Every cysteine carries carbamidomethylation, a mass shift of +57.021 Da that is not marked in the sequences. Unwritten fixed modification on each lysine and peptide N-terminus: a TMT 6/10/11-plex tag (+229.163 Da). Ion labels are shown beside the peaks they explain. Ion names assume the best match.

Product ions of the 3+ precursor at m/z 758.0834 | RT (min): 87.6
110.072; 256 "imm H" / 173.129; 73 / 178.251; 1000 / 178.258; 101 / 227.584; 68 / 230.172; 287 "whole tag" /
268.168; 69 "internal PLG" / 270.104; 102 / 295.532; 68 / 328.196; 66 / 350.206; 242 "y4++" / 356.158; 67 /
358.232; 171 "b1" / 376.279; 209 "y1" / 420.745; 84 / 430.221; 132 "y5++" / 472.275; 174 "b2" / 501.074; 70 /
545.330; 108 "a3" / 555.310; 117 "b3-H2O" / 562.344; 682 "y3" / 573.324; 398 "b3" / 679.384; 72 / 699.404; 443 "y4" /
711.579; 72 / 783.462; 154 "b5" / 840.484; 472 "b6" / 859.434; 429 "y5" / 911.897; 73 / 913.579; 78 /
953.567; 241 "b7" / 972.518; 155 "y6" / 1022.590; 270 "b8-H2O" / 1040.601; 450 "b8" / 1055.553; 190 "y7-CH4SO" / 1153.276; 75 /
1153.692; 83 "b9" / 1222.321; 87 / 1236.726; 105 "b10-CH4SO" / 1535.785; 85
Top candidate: QNTPLGLSIM(ox)ICHGEK - 0.99
Mods: oxidation on M10
Precursor mass error: +7.2 ppm
Share of listed intensity explained: 72%
Bonds covered: 13 of 15
Protein: Transcriptional regulator, GntR family (Dhaf_2570, B8FV88)
Location: 214-229
Taxon: Desulfitobacterium hafniense
Order taken from the database: P4-L5, G14-E15

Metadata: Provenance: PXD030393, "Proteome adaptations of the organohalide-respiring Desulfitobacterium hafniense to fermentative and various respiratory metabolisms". The sample derives from Desulfitobacterium hafniense DCB-2. The protein sample was treated with trypsin for digestion. Which instrument and fragmentation? Orbitrap Fusion Lumos and HCD.